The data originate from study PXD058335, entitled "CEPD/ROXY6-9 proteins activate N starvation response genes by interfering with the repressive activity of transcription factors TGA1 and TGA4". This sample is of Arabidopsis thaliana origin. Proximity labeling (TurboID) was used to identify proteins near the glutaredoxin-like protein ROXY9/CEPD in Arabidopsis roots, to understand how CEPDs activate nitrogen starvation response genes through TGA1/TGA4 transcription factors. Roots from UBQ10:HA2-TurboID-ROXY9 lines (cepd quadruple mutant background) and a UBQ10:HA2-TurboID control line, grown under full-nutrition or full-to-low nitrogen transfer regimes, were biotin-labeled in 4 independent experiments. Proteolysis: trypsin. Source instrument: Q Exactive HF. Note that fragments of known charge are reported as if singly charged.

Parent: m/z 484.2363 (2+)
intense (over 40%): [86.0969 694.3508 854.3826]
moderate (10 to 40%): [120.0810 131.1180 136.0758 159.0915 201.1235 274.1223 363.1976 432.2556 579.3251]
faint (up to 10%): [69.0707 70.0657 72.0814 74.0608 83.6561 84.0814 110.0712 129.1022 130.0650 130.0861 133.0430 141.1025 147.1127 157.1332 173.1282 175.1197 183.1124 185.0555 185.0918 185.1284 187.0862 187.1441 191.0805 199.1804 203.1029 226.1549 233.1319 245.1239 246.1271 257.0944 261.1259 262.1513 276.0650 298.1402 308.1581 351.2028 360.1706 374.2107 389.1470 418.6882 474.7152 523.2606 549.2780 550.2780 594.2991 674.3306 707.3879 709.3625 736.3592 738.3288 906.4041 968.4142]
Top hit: IC(cam)DFGLSR
Confidence in the match: 98%
Next best: none
PTMs: carbamidomethylation on C2
Intensity explained: 58%
Observed mass: 966.458 Da
Assigned peaks:
86.0969: L/I immonium
120.0810: F immonium
133.0430: C(cam) immonium
173.1282: LS-CO internal
175.1197: y1
183.1124: LS-H2O internal
201.1235: LS internal
245.1239: y2-NH3
246.1271: a2
262.1513: y2
274.1223: b2
276.0650: C(cam)D internal
389.1470: b3
418.6882: y7-H2O²⁺
432.2556: y4
579.3251: y5
694.3508: y6
854.3826: y7